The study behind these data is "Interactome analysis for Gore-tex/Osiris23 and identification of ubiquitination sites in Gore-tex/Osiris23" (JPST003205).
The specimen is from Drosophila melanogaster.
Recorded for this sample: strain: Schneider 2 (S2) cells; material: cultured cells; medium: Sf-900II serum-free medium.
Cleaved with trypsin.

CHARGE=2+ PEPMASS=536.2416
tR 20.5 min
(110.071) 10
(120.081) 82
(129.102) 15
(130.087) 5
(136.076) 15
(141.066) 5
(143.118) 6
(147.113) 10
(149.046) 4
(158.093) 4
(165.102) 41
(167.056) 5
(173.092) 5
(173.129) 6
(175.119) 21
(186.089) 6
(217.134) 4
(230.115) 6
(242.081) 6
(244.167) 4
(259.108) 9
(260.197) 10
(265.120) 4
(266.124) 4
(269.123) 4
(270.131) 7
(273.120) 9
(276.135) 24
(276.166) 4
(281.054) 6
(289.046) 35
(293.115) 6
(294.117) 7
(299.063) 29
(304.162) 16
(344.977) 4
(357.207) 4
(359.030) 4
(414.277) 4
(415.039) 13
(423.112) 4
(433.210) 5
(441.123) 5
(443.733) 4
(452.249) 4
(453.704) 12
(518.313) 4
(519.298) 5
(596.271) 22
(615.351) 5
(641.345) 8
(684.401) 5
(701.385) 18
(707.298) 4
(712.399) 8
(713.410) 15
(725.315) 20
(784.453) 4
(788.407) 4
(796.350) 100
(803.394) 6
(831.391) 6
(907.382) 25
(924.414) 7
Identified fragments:
120.081,imm F
136.076,imm Y
158.093,y1-NH3
175.119,y1
259.108,b2-NH3
265.120,int(EY-CO)
276.135,b2
293.115,int(EY)
304.162,y2
433.210,y3
453.704,y7-H2O(2+)
596.271,y4
707.298,y5-H2O
725.315,y5
796.350,y6
907.382,y7-NH3
924.414,y7
Sequences that fit:
#1 FQAEYEER [0.99]
Modifications: none
Molecular formula: C47H66N12O17
Mass error: +1.6 ppm
Protein match: LD36341p (Smg5, Q9V414)
Position in protein: 425-432
Species: Drosophila melanogaster
Stretches of unproven order: none